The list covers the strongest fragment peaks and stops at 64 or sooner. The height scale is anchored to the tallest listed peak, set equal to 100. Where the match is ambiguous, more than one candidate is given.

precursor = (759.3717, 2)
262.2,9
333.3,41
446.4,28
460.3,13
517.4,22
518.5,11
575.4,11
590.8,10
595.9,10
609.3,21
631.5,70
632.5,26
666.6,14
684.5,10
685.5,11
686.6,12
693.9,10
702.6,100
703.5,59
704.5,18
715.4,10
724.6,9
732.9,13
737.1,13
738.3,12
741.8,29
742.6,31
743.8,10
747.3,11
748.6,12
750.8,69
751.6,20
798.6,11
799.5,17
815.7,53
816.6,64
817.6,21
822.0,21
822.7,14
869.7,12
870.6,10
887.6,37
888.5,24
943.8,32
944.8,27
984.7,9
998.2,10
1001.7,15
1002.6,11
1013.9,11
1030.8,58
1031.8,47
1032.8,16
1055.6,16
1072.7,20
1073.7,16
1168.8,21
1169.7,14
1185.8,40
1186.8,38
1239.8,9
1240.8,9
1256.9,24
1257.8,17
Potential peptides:
  GEDWSQLANALASR	99%
Mods: none
Intensity explained: 72%
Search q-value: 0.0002
Measured neutral mass: 1516.729 Da
Peaks accounted for: [(702.6, "y7"), (631.5, "y6"), (750.8, "prec-H2O^2"), (816.6, "b7"), (1030.8, "y10"), (815.7, "y8"), (1031.8, "y10 isotope"), (333.3, "y3"), (1185.8, "b11"), (1186.8, "b11 isotope"), (887.6, "b8"), (943.8, "y9"), (446.4, "y4"), (632.5, "y6 isotope"), (888.5, "b8 isotope"), (1256.9, "b12"), (517.4, "y5"), (1168.8, "b11-NH3"), (609.3, "y11^2"), (817.6, "b7 isotope"), (1072.7, "b10"), (1257.8, "b12 isotope"), (799.5, "b7-NH3"), (1055.6, "b10-NH3"), (1073.7, "b10 isotope"), (1001.7, "b9"), (1169.7, "b11-NH3 isotope"), (666.6, "y12^2"), (460.3, "a4"), (869.7, "b8-H2O"), (686.6, "b6-NH3"), (575.4, "b5"), (798.6, "b7-H2O or y8-NH3"), (1002.6, "b9 isotope"), (685.5, "b6-H2O"), (262.2, "y2"), (1239.8, "b12-NH3")]

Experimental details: The biological material was derived from Selaginella moellendorffii. Sample details: run type: fraction series; material: green tissue; extract: native protein extract, size exclusion chromatography; fraction: SEC fraction 04. The peptides result from digestion with trypsin. Instrument used: Orbitrap Fusion Lumos. MS2 resolution: low (0.5 m/z tolerance).